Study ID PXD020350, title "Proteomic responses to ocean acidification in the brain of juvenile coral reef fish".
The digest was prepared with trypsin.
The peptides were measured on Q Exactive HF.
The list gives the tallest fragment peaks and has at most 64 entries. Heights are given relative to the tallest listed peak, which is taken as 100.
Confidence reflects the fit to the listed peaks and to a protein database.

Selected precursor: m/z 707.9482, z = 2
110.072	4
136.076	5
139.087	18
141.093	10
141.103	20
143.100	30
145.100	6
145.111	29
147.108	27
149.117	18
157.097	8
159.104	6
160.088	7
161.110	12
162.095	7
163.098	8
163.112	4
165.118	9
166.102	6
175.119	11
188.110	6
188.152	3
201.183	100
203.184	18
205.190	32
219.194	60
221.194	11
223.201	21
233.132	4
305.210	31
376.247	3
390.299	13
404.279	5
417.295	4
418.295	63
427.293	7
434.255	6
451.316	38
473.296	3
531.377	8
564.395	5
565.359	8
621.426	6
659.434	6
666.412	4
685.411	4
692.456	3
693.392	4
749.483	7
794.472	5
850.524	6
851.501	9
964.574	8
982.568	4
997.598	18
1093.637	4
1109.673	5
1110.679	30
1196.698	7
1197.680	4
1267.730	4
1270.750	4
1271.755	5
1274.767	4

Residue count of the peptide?
It contains 8 residues.

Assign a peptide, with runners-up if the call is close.
* (itraq8)-IFTGAGLK(itraq8), 99%

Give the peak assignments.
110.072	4 [n/a]
136.076	5 [n/a]
139.087	18 [n/a]
141.093	10 [n/a]
141.103	20 [n/a]
143.100	30 [n/a]
145.100	6 [n/a]
145.111	29 [n/a]
147.108	27 [n/a]
149.117	18 [n/a]
157.097	8 [n/a]
159.104	6 [n/a]
160.088	7 [n/a]
161.110	12 [n/a]
162.095	7 [n/a]
163.098	8 [n/a]
163.112	4 [n/a]
165.118	9 [n/a]
166.102	6 [n/a]
175.119	11 [n/a]
188.110	6 [n/a]
188.152	3 [n/a]
201.183	100 [n/a]
203.184	18 [n/a]
205.190	32 [n/a]
219.194	60 [n/a]
221.194	11 [n/a]
223.201	21 [n/a]
233.132	4 [n/a]
305.210	31 [intact tag]
376.247	3 [n/a]
390.299	13 [a1]
404.279	5 [n/a]
417.295	4 [n/a]
418.295	63 [b1]
427.293	7 [n/a]
434.255	6 [n/a]
451.316	38 [y1]
473.296	3 [n/a]
531.377	8 [n/a]
564.395	5 [y2]
565.359	8 [b2]
621.426	6 [y3]
659.434	6 [n/a]
666.412	4 [b3]
685.411	4 [n/a]
692.456	3 [y4]
693.392	4 [n/a]
749.483	7 [y5]
794.472	5 [b5]
850.524	6 [y6]
851.501	9 [b6]
964.574	8 [b7]
982.568	4 [n/a]
997.598	18 [y7]
1093.637	4 [n/a]
1109.673	5 [n/a]
1110.679	30 [n/a]
1196.698	7 [n/a]
1197.680	4 [n/a]
1267.730	4 [n/a]
1270.750	4 [n/a]
1271.755	5 [n/a]
1274.767	4 [n/a]

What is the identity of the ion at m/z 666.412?
m/z 666.412 represents b3, namely the first 3 residues (IFT), charge 1+.

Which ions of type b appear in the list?
b1, b2, b3, b5, b6 and b7.

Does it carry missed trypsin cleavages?
Zero.